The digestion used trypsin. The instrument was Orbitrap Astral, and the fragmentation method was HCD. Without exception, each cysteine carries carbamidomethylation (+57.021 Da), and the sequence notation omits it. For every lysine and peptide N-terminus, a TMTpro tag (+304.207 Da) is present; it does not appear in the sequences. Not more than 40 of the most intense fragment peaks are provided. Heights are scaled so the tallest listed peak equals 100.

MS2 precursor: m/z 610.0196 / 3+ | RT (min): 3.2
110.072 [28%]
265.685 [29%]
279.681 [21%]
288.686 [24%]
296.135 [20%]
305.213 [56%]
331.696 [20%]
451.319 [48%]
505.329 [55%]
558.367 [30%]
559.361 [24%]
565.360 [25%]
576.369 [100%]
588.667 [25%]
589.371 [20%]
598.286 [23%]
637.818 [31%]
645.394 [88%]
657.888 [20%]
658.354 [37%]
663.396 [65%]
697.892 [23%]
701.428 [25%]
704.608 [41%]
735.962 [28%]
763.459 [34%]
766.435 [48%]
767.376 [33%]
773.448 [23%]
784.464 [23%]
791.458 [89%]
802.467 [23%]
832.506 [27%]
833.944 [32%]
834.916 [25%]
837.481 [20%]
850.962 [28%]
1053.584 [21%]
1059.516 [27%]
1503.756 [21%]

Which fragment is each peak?
y1 451.319
y2 565.360
y4 766.435
y5 837.481
b2 505.329
b3 576.369
b4 663.396
b5 791.458
y3-NH3(2+) 331.696
b4-H2O 645.394
b5-H2O 773.448
a5 763.459
whole tag 305.213

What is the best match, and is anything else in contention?
VTASQLSASNNK
Estimated confidence: 99%
Also possible: nothing close